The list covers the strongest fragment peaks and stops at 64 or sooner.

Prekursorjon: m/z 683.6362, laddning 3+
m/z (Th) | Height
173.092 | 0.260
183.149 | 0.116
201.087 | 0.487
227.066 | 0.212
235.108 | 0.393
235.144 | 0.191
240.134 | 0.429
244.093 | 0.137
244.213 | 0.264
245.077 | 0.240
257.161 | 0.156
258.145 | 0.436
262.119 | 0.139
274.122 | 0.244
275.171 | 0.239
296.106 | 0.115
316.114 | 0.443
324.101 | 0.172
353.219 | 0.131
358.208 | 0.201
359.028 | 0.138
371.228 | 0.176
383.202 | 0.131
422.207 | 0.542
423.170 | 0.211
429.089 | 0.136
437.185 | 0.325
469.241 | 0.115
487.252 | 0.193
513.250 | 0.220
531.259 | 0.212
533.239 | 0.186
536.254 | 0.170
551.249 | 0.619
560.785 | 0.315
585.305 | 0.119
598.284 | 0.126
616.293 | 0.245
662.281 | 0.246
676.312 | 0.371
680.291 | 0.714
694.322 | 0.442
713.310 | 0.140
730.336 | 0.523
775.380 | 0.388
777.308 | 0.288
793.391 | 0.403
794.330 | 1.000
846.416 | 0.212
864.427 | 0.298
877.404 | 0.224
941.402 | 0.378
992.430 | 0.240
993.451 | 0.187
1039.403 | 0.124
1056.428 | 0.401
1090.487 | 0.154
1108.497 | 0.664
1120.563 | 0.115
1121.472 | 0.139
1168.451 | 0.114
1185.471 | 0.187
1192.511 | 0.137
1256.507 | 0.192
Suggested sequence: EKLC[+57.0215]YVAEDFNEEM[+15.9949]QK (0.99)
Formula: C87H133N21O32S2 | Precursor error: +0.0 ppm | Bonds covered: 13 of 15 | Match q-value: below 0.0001 | Stretches of unproven order: E1-K2, Q15-K16
Assigned peaks: y6 794.330, y5 680.291, b9 1108.497, y4 551.249, y3 422.207, y6-CH4SO 730.336, internal AE 201.087, internal AED 316.114, b5 694.322, b2 258.145, b2-H2O 240.134, b6 793.391, y8 1056.428, b6-H2O 775.380, y7 941.402, b5-H2O 676.312, internal LC[+57.0215]Y 437.185, b7 864.427, y6-NH3 777.308, internal AE-CO 173.092, y5-H2O 662.281, y5-CH4SO 616.293, internal LC[+57.0215] 274.122, y8-CH4SO 992.430, internal ED 245.077, y2 275.171, y7-CH4SO 877.404, b4-H2O 513.250, internal ED-H2O 227.066, b4 531.259, b7-H2O 846.416, internal C[+57.0215]YV 423.170, y3-CH4SO 358.208, y4-CH4SO 487.252, y10 1256.507, y9 1185.471, y4-H2O 533.239, b3 371.228, internal C[+57.0215]Y 324.101, internal LC[+57.0215]YV 536.254, y2-H2O 257.161, b9-H2O 1090.487, y9-CH4SO 1121.472, internal FN 262.119, internal NE 244.093, y10-CH4SO 1192.511, b3-H2O 353.219, y8-NH3 1039.403, internal C[+57.0215]Y-CO 296.106, y9-NH3 1168.451

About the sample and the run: The sample was sourced from Entamoeba histolytica HM-1:IMSS. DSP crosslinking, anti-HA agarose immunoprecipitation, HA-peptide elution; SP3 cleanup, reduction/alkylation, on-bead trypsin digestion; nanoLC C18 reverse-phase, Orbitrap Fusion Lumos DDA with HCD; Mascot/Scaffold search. The sample: strain: HM-1:IMSS; material: trophozoites; genotype: empty vector (pEhEx-HA mock); treatment: DSP crosslinking; medium: BIS medium; extract: anti-HA co-immunoprecipitation eluate. The proteins underwent trypsin digestion. Data acquired on Orbitrap Fusion Lumos.